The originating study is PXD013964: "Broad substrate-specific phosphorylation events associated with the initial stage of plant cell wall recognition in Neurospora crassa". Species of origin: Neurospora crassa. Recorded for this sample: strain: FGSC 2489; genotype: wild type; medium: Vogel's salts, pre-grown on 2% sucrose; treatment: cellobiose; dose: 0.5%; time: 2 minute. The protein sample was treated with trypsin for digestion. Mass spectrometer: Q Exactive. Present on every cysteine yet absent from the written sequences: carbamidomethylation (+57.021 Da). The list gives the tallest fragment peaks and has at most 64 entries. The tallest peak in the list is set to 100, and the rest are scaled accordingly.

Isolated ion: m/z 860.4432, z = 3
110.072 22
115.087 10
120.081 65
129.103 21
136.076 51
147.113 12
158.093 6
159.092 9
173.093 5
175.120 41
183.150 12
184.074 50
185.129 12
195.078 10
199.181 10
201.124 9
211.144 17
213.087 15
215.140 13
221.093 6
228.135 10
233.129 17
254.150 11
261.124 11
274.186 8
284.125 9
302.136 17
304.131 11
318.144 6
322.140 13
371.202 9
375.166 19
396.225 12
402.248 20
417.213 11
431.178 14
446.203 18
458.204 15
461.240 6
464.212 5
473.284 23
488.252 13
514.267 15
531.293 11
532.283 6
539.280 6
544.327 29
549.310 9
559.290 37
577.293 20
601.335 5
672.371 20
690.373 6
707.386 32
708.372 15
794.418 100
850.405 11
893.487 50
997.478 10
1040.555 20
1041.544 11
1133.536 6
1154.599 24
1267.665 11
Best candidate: AAYGTLIPYGGTFLNFVSYAAGAVR
Estimated confidence: secure, 99%
Lower-ranked matches: n/a
Chemical formula: C122H179N29O33 | Intensity explained: 65% | Bond coverage: 14 of 24 | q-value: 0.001 | Protein match: Transketolase (NCU01328, F5HDV2) | Protein positions: 430-454 | Protein's organism: Neurospora crassa | Observed mass: 2578.308 Da | Order taken from the database: A1-T5, P8-F13, G22-A23
Identified fragments:
110.072 22 ?
115.087 10 a2
120.081 65 imm. F
129.103 21 ?
136.076 51 imm. Y
147.113 12 ?
158.093 6 y1-NH3
159.092 9 ?
173.093 5 ?
175.120 41 y1
183.150 12 int(IP-CO)
184.074 50 ?
185.129 12 ?
195.078 10 ?
199.181 10 ?
201.124 9 ?
211.144 17 int(IP)
213.087 15 ?
215.140 13 int(TL)
221.093 6 int(YG)
228.135 10 int(LN)
233.129 17 int(PY-CO)
254.150 11 ?
261.124 11 int(PY)
274.186 8 y2
284.125 9 ?
302.136 17 ?
304.131 11 int(YGT-H2O)
318.144 6 int(PYG)
322.140 13 int(YGT)
371.202 9 ?
375.166 19 int(PYGG)
396.225 12 ?
402.248 20 y4
417.213 11 ?
431.178 14 ?
446.203 18 b5-H2O
458.204 15 ?
461.240 6 ?
464.212 5 b5
473.284 23 y5
488.252 13 ?
514.267 15 ?
531.293 11 ?
532.283 6 ?
539.280 6 ?
544.327 29 y6
549.310 9 ?
559.290 37 b6-H2O
577.293 20 b6
601.335 5 ?
672.371 20 b7-H2O
690.373 6 b7
707.386 32 y7
708.372 15 ?
794.418 100 y8
850.405 11 ?
893.487 50 y9
997.478 10 ?
1040.555 20 y10
1041.544 11 ?
1133.536 6 ?
1154.599 24 y11
1267.665 11 y12